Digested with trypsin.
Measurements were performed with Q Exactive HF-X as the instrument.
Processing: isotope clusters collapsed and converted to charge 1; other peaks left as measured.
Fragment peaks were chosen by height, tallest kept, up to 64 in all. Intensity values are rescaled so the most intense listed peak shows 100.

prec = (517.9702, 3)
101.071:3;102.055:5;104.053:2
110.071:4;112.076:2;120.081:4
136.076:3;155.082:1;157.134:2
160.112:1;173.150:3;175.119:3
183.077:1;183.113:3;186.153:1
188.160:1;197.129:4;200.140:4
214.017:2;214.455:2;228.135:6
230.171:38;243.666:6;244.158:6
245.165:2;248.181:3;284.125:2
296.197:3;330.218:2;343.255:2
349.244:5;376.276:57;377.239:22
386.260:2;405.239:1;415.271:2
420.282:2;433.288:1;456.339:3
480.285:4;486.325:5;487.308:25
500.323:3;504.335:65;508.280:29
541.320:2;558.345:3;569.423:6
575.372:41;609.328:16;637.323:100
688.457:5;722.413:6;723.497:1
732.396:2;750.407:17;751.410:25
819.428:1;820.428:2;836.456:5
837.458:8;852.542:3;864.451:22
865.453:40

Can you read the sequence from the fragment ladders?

A neutral mass of 1550.889 Da follows from the precursor at m/z 517.9702 with charge 3+.

Beginning at water plus a proton (19.018), read the y ions from the C-terminus:
y1 376.276: +357.258 = K(+229.16)
y2 504.335: +128.059 = Q
y3 575.372: +71.037 = A
y4 688.457: +113.085 = L/I
From the final y ion to the full peptide (MH+): 863.44 = a stretch that the mass alone does not identify

b series, reading in from the N-terminus, initial value a proton (1.007):
b1 377.239: +376.232 = F with the terminal +229.16
b2 508.280: +131.041 = M
b3 637.323: +129.043 = E
b4 750.407: +113.084 = L/I
b5 864.451: +114.044 = N

The spectrum matches (tmt)-FMELNLAQK(tmt), whose calculated mass is 1550.890 Da. The masses do not tell L from I, so that choice is not read from the ladders.

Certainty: 0.99
Peaks accounted for: {"Imm-Q": 101.071, "Imm-E": 102.055, "Imm-M": 104.053, "Imm-F": 120.081, "int. LN-CO": 200.140, "int. LN": 228.135, "intact tag": 230.171, "y2-NH3 2+": 244.158, "a1": 349.244, "y1": 376.276, "b1": 377.239, "a2": 480.285, "y2-H2O": 486.325, "y2-NH3": 487.308, "y2": 504.335, "b2": 508.280, "y3-NH3": 558.345, "y3": 575.372, "a3": 609.328, "b3": 637.323, "y4": 688.457, "a4": 722.413, "b4-H2O": 732.396, "b4": 750.407, "a5": 836.456, "b5": 864.451}